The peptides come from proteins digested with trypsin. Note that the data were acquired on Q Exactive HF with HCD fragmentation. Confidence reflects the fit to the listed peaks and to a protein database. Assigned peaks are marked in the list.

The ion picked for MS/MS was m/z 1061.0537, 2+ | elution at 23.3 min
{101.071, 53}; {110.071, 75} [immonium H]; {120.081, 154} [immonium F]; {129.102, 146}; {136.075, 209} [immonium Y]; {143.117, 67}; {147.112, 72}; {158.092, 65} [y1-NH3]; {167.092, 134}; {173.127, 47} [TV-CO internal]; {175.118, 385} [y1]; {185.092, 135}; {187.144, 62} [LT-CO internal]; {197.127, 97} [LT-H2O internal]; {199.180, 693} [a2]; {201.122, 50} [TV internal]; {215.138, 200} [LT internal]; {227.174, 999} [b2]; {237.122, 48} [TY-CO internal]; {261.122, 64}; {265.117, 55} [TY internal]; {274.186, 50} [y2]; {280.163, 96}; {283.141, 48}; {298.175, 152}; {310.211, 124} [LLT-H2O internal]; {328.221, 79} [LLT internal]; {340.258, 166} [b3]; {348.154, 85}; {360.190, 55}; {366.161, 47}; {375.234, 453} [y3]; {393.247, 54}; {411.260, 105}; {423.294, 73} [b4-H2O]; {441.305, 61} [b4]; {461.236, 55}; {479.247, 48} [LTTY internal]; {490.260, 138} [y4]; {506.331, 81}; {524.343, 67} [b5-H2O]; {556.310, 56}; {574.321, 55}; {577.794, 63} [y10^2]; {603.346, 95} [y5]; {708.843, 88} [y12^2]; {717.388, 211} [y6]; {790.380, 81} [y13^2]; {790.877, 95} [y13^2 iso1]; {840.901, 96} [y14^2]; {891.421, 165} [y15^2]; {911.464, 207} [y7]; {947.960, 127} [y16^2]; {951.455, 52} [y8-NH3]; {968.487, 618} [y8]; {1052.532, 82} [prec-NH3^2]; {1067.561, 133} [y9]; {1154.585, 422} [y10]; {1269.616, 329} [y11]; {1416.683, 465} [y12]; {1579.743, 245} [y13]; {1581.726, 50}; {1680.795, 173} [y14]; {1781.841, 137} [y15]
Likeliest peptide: LLLTTYFDSVGH(+57.02)NLDTVR
Confidence: 90%
Alternatives: nothing close
Mods: carbamidomethylation on H12
Explained intensity: 84%
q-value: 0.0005
Precursor neutral mass: 2120.093 Da
Order not fixed by the main ion series: none